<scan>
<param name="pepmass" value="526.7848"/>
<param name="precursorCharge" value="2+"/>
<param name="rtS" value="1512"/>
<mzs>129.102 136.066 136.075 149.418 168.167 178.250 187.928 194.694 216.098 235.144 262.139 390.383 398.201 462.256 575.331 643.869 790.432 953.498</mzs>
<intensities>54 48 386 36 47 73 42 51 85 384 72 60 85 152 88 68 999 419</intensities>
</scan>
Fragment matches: y2 (262.139), y4 (462.256), y5 (575.331), y7 (790.432), y8 (953.498), y1-H2O (129.102), a2 (235.144), int SQ (216.098), imm(Y) (136.075)
Putative peptide: VYSQISIDK
Certainty: 0.99
Modified residues: none
Molecular formula: C47H77N11O16
Precursor error: +0.1 ppm
Cleavages seen: 5 of 8
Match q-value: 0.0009
Protein match: Dephospho-CoA kinase (coaE, P63830)
Position in protein: 158-166
Species: Staphylococcus aureus
Observed mass: 1051.555 Da
Residues whose order the peaks leave open: S3-Q4, S6-I7, D8-K9

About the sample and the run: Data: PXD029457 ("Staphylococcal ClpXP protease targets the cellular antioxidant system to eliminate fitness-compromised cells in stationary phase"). This one is from Staphylococcus aureus. Digestion enzyme: trypsin. Spectra were acquired on Orbitrap Fusion Lumos.